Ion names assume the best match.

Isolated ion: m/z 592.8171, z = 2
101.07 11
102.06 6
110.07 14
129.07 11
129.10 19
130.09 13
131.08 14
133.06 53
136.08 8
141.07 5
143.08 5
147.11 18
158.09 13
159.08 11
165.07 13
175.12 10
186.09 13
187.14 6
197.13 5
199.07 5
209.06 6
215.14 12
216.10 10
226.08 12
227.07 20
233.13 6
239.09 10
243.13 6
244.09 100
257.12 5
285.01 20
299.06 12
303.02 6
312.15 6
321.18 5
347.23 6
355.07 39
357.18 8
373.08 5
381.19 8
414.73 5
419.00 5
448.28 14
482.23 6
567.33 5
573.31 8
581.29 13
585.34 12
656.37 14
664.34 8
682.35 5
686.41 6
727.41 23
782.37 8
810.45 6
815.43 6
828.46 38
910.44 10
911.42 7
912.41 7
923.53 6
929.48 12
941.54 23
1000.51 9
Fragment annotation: 147.11 y1, 347.23 y3, 448.28 y4, 585.34 y5, 656.37 y6, 727.41 y7, 828.46 y8, 414.73 y8^2, 941.54 y9, 244.09 b2, 357.18 b3, 129.10 y1-18, 130.09 y1-17, 567.33 y5-18, 810.45 y8-18, 923.53 y9-18, 226.08 b2-18, 227.07 b2-17, 216.10 a2, 143.08 AA internal, 187.14 LT-28 internal, 197.13 LT-18 internal, 215.14 LT internal, 381.19 TAAH internal, 101.07 immonium Q, 110.07 immonium H
Match: DQLTAAHTSLK (0.99)
PTMs: none | Mass error: -0.0 ppm | Explained intensity: 51% | Bond coverage: 8 of 10 | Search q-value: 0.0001

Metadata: The specimen is from Drosophila melanogaster. The proteins underwent trypsin digestion. Instrument and fragmentation method: Q Exactive, HCD.